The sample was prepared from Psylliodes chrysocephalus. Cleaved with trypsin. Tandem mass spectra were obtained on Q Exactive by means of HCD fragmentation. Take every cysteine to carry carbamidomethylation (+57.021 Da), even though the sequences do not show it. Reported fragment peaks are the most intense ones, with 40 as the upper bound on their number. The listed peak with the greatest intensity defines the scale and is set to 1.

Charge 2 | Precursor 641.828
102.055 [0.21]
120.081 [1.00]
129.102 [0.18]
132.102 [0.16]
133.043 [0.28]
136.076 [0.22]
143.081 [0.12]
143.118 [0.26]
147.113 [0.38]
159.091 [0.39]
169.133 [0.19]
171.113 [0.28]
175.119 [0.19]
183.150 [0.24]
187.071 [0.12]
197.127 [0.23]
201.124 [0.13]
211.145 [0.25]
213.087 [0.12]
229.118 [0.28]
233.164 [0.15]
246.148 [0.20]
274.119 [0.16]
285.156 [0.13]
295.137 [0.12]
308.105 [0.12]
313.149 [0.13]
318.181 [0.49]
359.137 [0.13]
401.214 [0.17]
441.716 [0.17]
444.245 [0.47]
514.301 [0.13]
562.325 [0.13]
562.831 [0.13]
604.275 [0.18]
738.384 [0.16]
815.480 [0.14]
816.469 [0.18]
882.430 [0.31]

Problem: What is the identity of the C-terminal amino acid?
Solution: Leucine or isoleucine [L/I].

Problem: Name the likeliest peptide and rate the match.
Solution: LGFLTFCPTNL (firm)

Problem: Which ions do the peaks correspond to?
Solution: 120.081: F immonium; 318.181: b3; 444.245: y4; 133.043: C(cam) immonium; 229.118: y2-17; 171.113: b2; 143.118: a2; 604.275: y5; 132.102: y1; 359.137: internal CPT; 514.301: b5-18; 313.149: internal PTN; 295.137: internal PTN-18